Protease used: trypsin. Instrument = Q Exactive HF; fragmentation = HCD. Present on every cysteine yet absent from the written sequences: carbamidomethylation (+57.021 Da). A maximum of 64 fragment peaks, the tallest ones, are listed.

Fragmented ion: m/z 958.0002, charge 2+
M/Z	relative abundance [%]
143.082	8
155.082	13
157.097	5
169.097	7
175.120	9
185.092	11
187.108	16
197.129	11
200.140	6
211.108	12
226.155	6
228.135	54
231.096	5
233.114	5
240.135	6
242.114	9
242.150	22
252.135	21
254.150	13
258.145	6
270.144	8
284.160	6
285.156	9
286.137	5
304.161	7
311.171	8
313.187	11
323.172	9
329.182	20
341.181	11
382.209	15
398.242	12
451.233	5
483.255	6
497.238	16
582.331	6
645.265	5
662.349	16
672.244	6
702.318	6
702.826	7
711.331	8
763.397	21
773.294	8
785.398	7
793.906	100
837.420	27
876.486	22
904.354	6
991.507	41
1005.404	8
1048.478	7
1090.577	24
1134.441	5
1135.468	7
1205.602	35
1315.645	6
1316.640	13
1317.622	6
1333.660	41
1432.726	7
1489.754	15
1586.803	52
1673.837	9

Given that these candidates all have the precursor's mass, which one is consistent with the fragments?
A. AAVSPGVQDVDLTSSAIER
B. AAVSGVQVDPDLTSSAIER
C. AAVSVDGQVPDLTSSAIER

The answer is A. How many b and y ions match? 20 for A, 13 for B and 13 for C.

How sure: near certain, 99%
Fragment ions: 143.082: b2, 155.082: int(PG), 157.097: int(GV), 169.097: int(VS-H2O), 175.120: y1, 185.092: int(SP), 187.108: int(VS), 200.140: int(VQ-CO), 228.135: int(VQ), 240.135: int(AVS-H2O), 242.114: int(SPG), 242.150: b3, 254.150: int(PGV), 258.145: int(AVS), 284.160: int(VSP), 285.156: int(GVQ), 304.161: y2, 311.171: b4-H2O, 329.182: b4, 341.181: int(VSPG), 382.209: int(PGVQ), 483.255: b6, 497.238: int(PGVQD), 582.331: b7, 662.349: y6, 763.397: y7, 785.398: y15-NH3++, 793.906: y15++, 837.420: y16++, 876.486: y8, 991.507: y9, 1090.577: y10, 1205.602: y11, 1315.645: y12-H2O, 1316.640: y12-NH3, 1333.660: y12, 1432.726: y13, 1489.754: y14, 1586.803: y15, 1673.837: y16